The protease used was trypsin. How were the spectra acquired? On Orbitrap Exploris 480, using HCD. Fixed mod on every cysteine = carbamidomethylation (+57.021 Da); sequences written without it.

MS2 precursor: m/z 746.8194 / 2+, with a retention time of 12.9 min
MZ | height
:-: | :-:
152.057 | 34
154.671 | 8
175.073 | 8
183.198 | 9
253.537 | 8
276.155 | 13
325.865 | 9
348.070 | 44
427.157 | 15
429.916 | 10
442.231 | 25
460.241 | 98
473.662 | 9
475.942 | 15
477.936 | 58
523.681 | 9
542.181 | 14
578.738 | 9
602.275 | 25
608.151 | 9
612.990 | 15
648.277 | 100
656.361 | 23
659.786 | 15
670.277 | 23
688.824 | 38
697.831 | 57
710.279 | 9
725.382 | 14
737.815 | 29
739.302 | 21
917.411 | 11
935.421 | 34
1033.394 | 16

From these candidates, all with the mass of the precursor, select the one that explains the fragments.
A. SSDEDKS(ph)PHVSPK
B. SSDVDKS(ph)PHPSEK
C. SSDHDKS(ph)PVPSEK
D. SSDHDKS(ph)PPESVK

C, i.e. SSDHDKS(ph)PVPSEK. Counting the matched b and y ions gives 3 for A, 6 for B, 10 for C and 7 for D.

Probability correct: 0.99
Ions assigned:
y4+: 460.241
p-H3PO4++: 697.831
b9-H3PO4+: 935.421
p-H2O++: 737.815
y10++: 602.275
y4-H2O+: 442.231
y6+: 656.361
b6+: 670.277
b7-H3PO4+: 739.302
b9+: 1033.394
y11++: 659.786
b4+: 427.157
b5+: 542.181
y7-H3PO4+: 725.382
y2+: 276.155
b2+: 175.073